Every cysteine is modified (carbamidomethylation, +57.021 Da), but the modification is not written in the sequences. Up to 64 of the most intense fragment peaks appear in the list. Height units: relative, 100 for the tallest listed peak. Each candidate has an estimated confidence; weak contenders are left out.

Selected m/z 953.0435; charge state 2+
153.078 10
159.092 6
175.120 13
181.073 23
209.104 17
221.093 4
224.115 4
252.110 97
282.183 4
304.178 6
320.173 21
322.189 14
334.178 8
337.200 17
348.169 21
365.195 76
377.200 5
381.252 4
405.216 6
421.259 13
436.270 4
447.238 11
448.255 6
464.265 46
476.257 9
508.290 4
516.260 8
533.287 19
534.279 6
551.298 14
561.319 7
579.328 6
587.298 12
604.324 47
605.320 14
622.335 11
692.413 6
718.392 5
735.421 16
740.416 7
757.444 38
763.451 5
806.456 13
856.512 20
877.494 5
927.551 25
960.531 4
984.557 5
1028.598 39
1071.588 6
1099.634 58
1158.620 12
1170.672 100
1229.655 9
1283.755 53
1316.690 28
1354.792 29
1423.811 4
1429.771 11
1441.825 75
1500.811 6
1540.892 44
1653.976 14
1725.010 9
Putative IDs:
1. (+43.01)-HAIVSAIAATAVPALVMAR (prob. 90%)
Precursor mass error: +3.1 ppm | Explained intensity: 76% | Measured neutral mass: 1904.072 Da
What each peak is:
153.078 10 a1
159.092 6 ?
175.120 13 y1
181.073 23 b1
209.104 17 ?
221.093 4 ?
224.115 4 a2
252.110 97 b2
282.183 4 PAL internal
304.178 6 ?
320.173 21 ?
322.189 14 ?
334.178 8 ?
337.200 17 a3
348.169 21 ?
365.195 76 b3
377.200 5 y3
381.252 4 VPAL internal
405.216 6 ?
421.259 13 ?
436.270 4 a4
447.238 11 ?
448.255 6 ?
464.265 46 b4
476.257 9 ?
508.290 4 ?
516.260 8 ?
533.287 19 b5-H2O
534.279 6 ?
551.298 14 b5
561.319 7 ?
579.328 6 ?
587.298 12 ?
604.324 47 b6-H2O
605.320 14 ?
622.335 11 b6
692.413 6 ?
718.392 5 ?
735.421 16 b7
740.416 7 y7-NH3
757.444 38 y7
763.451 5 ?
806.456 13 b8
856.512 20 y8
877.494 5 b9
927.551 25 y9
960.531 4 b10-H2O
984.557 5 ?
1028.598 39 y10
1071.588 6 ?
1099.634 58 y11
1158.620 12 ?
1170.672 100 y12
1229.655 9 ?
1283.755 53 y13
1316.690 28 ?
1354.792 29 y14
1423.811 4 y15-H2O
1429.771 11 ?
1441.825 75 y15
1500.811 6 ?
1540.892 44 y16
1653.976 14 y17
1725.010 9 y18

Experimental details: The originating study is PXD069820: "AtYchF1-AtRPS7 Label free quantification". Source organism: Arabidopsis thaliana. Sample conditions: material: whole seedlings; time: 11 days old. Digestion protease: trypsin. These are HCD spectra acquired on Orbitrap Fusion Lumos.